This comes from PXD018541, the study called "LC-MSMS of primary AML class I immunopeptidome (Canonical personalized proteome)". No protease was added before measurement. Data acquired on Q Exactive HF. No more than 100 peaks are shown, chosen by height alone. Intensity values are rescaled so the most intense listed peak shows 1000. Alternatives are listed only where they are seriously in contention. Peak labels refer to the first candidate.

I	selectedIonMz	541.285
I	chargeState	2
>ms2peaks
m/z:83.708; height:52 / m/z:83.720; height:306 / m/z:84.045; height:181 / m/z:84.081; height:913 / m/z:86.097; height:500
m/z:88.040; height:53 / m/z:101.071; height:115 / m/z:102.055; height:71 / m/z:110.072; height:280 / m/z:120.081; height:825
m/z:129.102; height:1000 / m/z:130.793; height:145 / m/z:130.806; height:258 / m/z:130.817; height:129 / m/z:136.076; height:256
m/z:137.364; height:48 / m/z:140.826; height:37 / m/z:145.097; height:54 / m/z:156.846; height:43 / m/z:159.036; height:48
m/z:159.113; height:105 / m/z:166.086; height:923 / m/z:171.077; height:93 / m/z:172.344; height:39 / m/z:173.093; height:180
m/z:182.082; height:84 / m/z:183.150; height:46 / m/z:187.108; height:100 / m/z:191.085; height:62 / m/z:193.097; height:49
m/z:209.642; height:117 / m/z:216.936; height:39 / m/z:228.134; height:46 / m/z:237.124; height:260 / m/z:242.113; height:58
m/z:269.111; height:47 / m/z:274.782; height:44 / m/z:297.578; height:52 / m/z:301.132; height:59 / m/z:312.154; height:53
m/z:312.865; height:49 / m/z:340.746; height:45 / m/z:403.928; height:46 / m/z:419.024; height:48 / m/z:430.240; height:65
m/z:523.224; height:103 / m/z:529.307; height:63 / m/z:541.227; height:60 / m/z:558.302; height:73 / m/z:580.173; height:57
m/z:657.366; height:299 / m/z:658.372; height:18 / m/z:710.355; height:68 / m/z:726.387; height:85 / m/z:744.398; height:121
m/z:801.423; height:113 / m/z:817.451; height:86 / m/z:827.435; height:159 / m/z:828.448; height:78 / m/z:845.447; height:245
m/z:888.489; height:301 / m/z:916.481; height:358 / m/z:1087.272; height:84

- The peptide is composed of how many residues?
  Residues: 10.

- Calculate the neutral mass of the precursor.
  Computed: 1080.555 Da. Method: (m/z − 1.00728) × 2.

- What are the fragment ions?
  166.086 [y1 +F], 237.124 [y2 +A], 187.108 [b2 +VS], 430.240 [b4 +SR], 529.307 [b5 +V], 657.366 [b6 +Q], 744.398 [b7 +S], 845.447 [b8 +T], 916.481 [b9 +A], 726.387 [b7-H2O], 827.435 [b8-H2O], 159.113 [a2], 817.451 [a8], 888.489 [a9], 84.045 [imm Q-NH3], 101.071 [imm Q], 120.081 [imm F], 658.372 [b6 iso1]

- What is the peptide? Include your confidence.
  VSSRVQSTAF
Conf.: 0.99